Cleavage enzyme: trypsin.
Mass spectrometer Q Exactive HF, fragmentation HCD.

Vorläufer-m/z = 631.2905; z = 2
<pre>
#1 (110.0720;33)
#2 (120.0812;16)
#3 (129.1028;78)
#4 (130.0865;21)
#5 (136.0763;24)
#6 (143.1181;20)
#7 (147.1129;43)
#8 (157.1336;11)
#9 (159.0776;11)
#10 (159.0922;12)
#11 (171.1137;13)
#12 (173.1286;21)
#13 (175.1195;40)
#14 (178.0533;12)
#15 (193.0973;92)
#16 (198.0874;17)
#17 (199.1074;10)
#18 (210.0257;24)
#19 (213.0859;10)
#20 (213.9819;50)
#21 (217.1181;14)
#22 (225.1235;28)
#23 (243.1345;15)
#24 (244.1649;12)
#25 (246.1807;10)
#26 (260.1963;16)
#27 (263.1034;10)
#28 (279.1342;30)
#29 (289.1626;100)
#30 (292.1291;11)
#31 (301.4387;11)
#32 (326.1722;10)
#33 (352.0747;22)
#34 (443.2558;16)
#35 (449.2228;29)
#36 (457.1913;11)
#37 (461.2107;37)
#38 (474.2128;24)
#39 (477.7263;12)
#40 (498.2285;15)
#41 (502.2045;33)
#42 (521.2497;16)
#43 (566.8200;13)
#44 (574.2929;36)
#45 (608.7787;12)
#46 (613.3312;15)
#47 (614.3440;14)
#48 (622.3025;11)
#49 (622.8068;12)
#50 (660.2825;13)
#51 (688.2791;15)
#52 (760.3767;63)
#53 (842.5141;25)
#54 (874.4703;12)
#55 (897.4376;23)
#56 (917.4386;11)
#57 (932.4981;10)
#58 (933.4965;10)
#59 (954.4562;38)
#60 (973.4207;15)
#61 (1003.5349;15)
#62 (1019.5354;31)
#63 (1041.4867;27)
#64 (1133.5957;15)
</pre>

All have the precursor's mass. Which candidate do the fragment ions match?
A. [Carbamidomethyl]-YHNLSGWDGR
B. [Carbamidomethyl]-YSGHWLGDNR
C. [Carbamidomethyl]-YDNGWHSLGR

Candidate B. How many b and y ions does each candidate match? 3 for A, 14 for B and 3 for C.

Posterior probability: 0.90
Fragment ions: imm(H) = 110.0720, imm(Y) = 136.0763, int. LG-CO = 143.1181, imm(W) = 159.0922, int. LG = 171.1137, y1 = 175.1195, a1 = 193.0973, y5-NH3^2 = 279.1342, y2 = 289.1626, y7^2 = 449.2228, y4 = 461.2107, a4 = 474.2128, y8^2 = 477.7263, b4 = 502.2045, y9^2 = 521.2497, y5 = 574.2929, b5 = 688.2791, y6 = 760.3767, y7 = 897.4376, y8 = 954.4562, b8 = 973.4207, y9 = 1041.4867